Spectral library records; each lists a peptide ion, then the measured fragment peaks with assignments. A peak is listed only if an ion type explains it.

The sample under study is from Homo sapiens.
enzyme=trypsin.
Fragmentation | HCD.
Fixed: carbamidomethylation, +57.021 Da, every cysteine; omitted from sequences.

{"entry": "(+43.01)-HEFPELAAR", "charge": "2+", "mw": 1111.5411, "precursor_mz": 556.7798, "mz": [110.071, 120.081, 143.082, 153.077, 158.092, 175.119, 181.072, 199.106, 227.103, 229.129, 300.166, 310.115, 317.194, 340.187, 374.171, 411.224, 430.277, 482.258, 559.318, 639.344, 656.373, 803.441, 914.465, 932.485], "y": [100, 12, 4, 31, 5, 33, 32, 5, 19, 7, 6, 23, 4, 10, 6, 4, 18, 5, 4, 5, 82, 28, 4, 21], "ann": ["immonium H", "immonium F", "internal-AA", "a1", "y1-17", "y1", "b1", "internal-PE-28", "internal-PE", "y2-17", "y3-17", "b2", "y3", "internal-PEL", "internal-EFP", "internal-PELA", "y4", "internal-PELAA", "y5", "y6-17", "y6", "y7", "y8-18", "y8"]}
Assignment confidence: confident